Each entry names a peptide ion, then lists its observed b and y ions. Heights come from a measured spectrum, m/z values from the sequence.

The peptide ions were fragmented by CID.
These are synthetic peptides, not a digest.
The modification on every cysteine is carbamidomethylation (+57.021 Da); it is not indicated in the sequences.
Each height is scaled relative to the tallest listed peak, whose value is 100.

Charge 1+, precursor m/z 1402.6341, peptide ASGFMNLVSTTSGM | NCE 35
mass=820.402, height=100 b8
mass=1109.530, height=43 b11
mass=1196.562, height=41 b12
mass=1253.583, height=35 b13
mass=1008.482, height=33 b10
mass=907.434, height=30 b9
mass=721.334, height=21 b7
mass=909.435, height=18 y9
mass=1244.565, height=17 y12
mass=682.308, height=13 y7
mass=795.392, height=13 y8
mass=1040.475, height=10 y10
mass=583.239, height=5 y6
mass=608.250, height=4 b6
mass=1331.597, height=4 y13
mass=1187.543, height=3 y11
mass=494.207, height=1 b5
mass=496.207, height=1 y5

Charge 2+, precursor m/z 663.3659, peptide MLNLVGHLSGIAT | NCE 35
mass=603.837, height=100 b12++
mass=1135.629, height=72 b11
mass=568.318, height=50 b11++
mass=755.405, height=14 y8
mass=965.524, height=11 b9
mass=1022.545, height=11 b10
mass=511.776, height=7 b10++
mass=571.327, height=7 b5
mass=854.473, height=7 y9
mass=878.492, height=6 b8
mass=472.259, height=4 b4
mass=191.103, height=3 y2
mass=359.175, height=3 b3
mass=597.846, height=3 y12++
mass=765.408, height=3 b7
mass=1081.600, height=3 y11
mass=1206.666, height=3 b12
mass=361.208, height=2 y4
mass=448.240, height=2 y5
mass=561.324, height=2 y6
mass=628.349, height=2 b6
mass=698.383, height=2 y7
mass=967.557, height=1 y10

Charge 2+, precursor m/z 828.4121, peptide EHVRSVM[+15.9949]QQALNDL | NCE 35
mass=1111.531, height=100 b9
mass=983.473, height=88 b8
mass=708.379, height=75 b6
mass=801.410, height=75 y7
mass=855.414, height=75 b7
mass=556.269, height=50 b9++
mass=695.361, height=50 y12++
mass=522.278, height=38 b4
mass=673.352, height=38 y6
mass=763.891, height=38 y13++
mass=948.445, height=38 y8
mass=366.177, height=25 b3
mass=492.240, height=25 b8++
mass=545.293, height=25 y5
mass=1134.546, height=25 y10
mass=1290.647, height=25 y11
mass=1389.715, height=25 y12
mass=609.310, height=12 b5
mass=762.865, height=12 b13++

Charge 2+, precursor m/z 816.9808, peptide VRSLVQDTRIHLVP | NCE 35
mass=798.447, height=100 b7
mass=835.515, height=72 y7
mass=759.449, height=59 b13++
mass=709.915, height=28 b12++
mass=767.447, height=21 y13++
mass=653.373, height=8 b11++
mass=683.420, height=5 b6
mass=589.338, height=4 y10++
mass=1377.785, height=4 y12
mass=528.301, height=3 b9++
mass=950.542, height=3 y8
mass=555.361, height=2 b5
mass=734.467, height=2 y6
mass=1078.600, height=2 y9
mass=1177.669, height=2 y10
mass=256.177, height=1 b2
mass=343.209, height=1 b3
mass=456.293, height=1 b4
mass=689.396, height=1 y12++
mass=1055.596, height=1 b9
mass=1290.753, height=1 y11

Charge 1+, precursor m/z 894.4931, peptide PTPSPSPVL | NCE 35
mass=696.393, height=100 y7
mass=512.308, height=42 y5
mass=763.398, height=16 b8
mass=328.223, height=11 y3
mass=567.277, height=7 b6
mass=797.440, height=6 y8
mass=383.193, height=2 b4
mass=480.245, height=2 b5
mass=599.340, height=2 y6

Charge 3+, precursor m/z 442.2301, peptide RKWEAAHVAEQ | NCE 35
mass=589.807, height=100 b10++
mass=525.286, height=36 b9++
mass=489.767, height=28 b8++
mass=427.704, height=14 y8++
mass=147.076, height=11 y1
mass=276.119, height=3 y2
mass=347.156, height=3 y3
mass=654.321, height=2 y6
mass=292.145, height=1 y5++

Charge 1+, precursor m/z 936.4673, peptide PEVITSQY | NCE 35
mass=755.393, height=100 b7
mass=439.255, height=34 b4
mass=540.303, height=34 b5
mass=326.171, height=33 b3
mass=627.335, height=26 b6
mass=611.304, height=20 y5
mass=498.219, height=14 y4
mass=710.372, height=11 y6
mass=397.172, height=6 y3
mass=310.140, height=5 y2

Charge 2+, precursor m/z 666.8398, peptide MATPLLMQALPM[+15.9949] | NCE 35
mass=575.286, height=100 y5
mass=758.394, height=96 b7
mass=1070.574, height=72 b10
mass=263.106, height=51 y2
mass=627.353, height=47 b6
mass=706.326, height=42 y6
mass=1029.547, height=20 y9
mass=819.410, height=11 y7
mass=957.490, height=9 b9
mass=376.190, height=8 y3
mass=514.269, height=7 b5
mass=886.453, height=7 b8
mass=304.133, height=6 b3
mass=447.227, height=4 y4
mass=1167.626, height=2 b11

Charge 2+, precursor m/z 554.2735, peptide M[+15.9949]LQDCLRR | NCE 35
mass=604.335, height=100 y4
mass=504.212, height=66 b4
mass=302.671, height=60 y4++
mass=933.428, height=23 b7
mass=175.119, height=14 y1
mass=389.185, height=11 b3
mass=261.127, height=8 b2
mass=360.185, height=6 y5++
mass=480.756, height=6 y7++
mass=719.362, height=6 y5
mass=424.214, height=5 y6++
mass=331.220, height=2 y2
mass=444.304, height=2 y3
mass=467.218, height=2 b7++
mass=777.327, height=1 b6
mass=847.420, height=1 y6

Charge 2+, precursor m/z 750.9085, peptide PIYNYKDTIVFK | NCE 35
mass=645.840, height=100 y10++
mass=1290.673, height=31 y10
mass=1207.636, height=29 b10
mass=850.503, height=27 y7
mass=607.381, height=26 y5
mass=1127.609, height=23 y9
mass=722.408, height=22 y6
mass=1013.567, height=21 y8
mass=702.382, height=19 y11++
mass=894.436, height=17 b7
mass=294.181, height=16 y2
mass=651.314, height=12 b5
mass=1108.567, height=10 b9
mass=1354.704, height=10 b11
mass=393.250, height=9 y3
mass=488.250, height=7 b4
mass=374.207, height=6 b3
mass=779.409, height=6 b6
mass=564.308, height=4 y9++
mass=995.483, height=4 b8
mass=604.322, height=3 b10++
mass=677.856, height=3 b11++
mass=506.334, height=2 y4
mass=507.287, height=2 y8++

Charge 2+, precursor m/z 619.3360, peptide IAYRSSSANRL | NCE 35
mass=562.794, height=100 y10++
mass=553.789, height=14 b10++
mass=734.379, height=8 y7
mass=504.293, height=3 b4
mass=950.469, height=3 b9
mass=527.275, height=2 y9++
mass=560.315, height=2 y5
mass=647.347, height=2 y6
mass=836.426, height=2 b8
mass=591.325, height=1 b5
mass=678.357, height=1 b6
mass=765.389, height=1 b7

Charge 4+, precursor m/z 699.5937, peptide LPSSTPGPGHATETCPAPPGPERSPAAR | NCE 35
mass=770.706, height=100 y23+++
mass=651.849, height=56 y13++
mass=862.410, height=37 y26+++
mass=667.323, height=15 b14++
mass=782.388, height=13 y15++
mass=897.434, height=13 y17++
mass=894.761, height=10 y27+++
mass=567.804, height=9 y11++
mass=731.865, height=9 y14++
mass=738.355, height=9 y22+++
mass=747.338, height=7 b15++
mass=765.699, height=7 b23+++
mass=846.910, height=7 y16++
mass=804.389, height=6 y24+++
mass=833.400, height=6 y25+++
mass=667.990, height=5 y19+++
mass=932.952, height=5 y18++
mass=616.799, height=4 b13++
mass=719.348, height=4 y21+++
mass=466.235, height=3 b10++
mass=486.256, height=3 b5
mass=603.323, height=3 y12++
mass=378.872, height=2 y11+++
mass=434.902, height=2 y13+++
mass=488.246, height=2 y14+++
mass=501.278, height=2 y5
mass=519.278, height=2 y10++
mass=552.278, height=2 b12++
mass=657.379, height=2 y6
mass=686.997, height=2 y20+++
mass=850.740, height=2 b26+++
mass=931.463, height=2 b10
mass=1155.556, height=2 y23++
mass=622.304, height=1 y18+++
mass=640.330, height=1 b7
mass=794.404, height=1 b9
mass=795.865, height=1 b16++
mass=831.383, height=1 b17++
mass=883.474, height=1 y8